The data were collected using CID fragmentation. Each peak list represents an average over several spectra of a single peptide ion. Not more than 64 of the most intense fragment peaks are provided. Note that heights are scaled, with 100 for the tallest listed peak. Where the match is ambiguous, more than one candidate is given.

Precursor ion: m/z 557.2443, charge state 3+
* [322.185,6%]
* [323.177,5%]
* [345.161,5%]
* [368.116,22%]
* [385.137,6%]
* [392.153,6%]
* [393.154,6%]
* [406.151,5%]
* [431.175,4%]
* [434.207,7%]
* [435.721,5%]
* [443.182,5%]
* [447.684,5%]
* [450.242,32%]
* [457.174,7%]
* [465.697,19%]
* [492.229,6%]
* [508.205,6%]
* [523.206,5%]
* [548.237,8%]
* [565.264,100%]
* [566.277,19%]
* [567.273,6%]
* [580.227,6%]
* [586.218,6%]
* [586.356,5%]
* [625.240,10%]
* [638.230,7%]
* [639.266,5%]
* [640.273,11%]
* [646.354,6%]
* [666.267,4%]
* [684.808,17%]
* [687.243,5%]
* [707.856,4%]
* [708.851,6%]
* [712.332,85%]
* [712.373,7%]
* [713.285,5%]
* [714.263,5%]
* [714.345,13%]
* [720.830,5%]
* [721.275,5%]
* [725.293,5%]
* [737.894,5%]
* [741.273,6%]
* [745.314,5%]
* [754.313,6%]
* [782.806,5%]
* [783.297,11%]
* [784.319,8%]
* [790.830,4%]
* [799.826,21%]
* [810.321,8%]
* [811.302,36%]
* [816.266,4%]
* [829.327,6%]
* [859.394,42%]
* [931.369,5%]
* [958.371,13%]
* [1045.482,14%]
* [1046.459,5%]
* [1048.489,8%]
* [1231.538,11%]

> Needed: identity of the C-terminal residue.
Arginine (R)

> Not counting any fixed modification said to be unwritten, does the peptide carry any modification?
Yes, the peptide is modified: deamidation on N3.

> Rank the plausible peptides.
ADN(deam)HWWFFDQFR
Posterior probability: 0.99

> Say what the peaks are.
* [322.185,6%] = y2+
* [323.177,5%] = unknown
* [345.161,5%] = unknown
* [368.116,22%] = int. DN(deam)H
* [385.137,6%] = unknown
* [392.153,6%] = unknown
* [393.154,6%] = unknown
* [406.151,5%] = b6++
* [431.175,4%] = unknown
* [434.207,7%] = unknown
* [435.721,5%] = unknown
* [443.182,5%] = unknown
* [447.684,5%] = unknown
* [450.242,32%] = y3+
* [457.174,7%] = unknown
* [465.697,19%] = unknown
* [492.229,6%] = unknown
* [508.205,6%] = unknown
* [523.206,5%] = unknown
* [548.237,8%] = y4-NH3+
* [565.264,100%] = y4+
* [566.277,19%] = y4+ isotope
* [567.273,6%] = y4+ 2nd isotope
* [580.227,6%] = unknown
* [586.218,6%] = unknown
* [586.356,5%] = unknown
* [625.240,10%] = b5+
* [638.230,7%] = unknown
* [639.266,5%] = unknown
* [640.273,11%] = unknown
* [646.354,6%] = unknown
* [666.267,4%] = b10-NH3++
* [684.808,17%] = y9++
* [687.243,5%] = unknown
* [707.856,4%] = unknown
* [708.851,6%] = unknown
* [712.332,85%] = y5+
* [712.373,7%] = unknown
* [713.285,5%] = unknown
* [714.263,5%] = unknown
* [714.345,13%] = unknown
* [720.830,5%] = unknown
* [721.275,5%] = unknown
* [725.293,5%] = unknown
* [737.894,5%] = unknown
* [741.273,6%] = unknown
* [745.314,5%] = unknown
* [754.313,6%] = unknown
* [782.806,5%] = unknown
* [783.297,11%] = unknown
* [784.319,8%] = unknown
* [790.830,4%] = y11-H2O++
* [799.826,21%] = y11++
* [810.321,8%] = unknown
* [811.302,36%] = b6+
* [816.266,4%] = unknown
* [829.327,6%] = unknown
* [859.394,42%] = y6+
* [931.369,5%] = unknown
* [958.371,13%] = b7+
* [1045.482,14%] = y7+
* [1046.459,5%] = unknown
* [1048.489,8%] = unknown
* [1231.538,11%] = y8+

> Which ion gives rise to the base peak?
It is y4+ at m/z 565.264: the last 4 residues (DQFR), charge 1+.

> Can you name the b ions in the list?
b5, b6 and b7.

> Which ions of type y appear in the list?
y2, y3, y4, y5, y6, y7, y8, y9 and y11.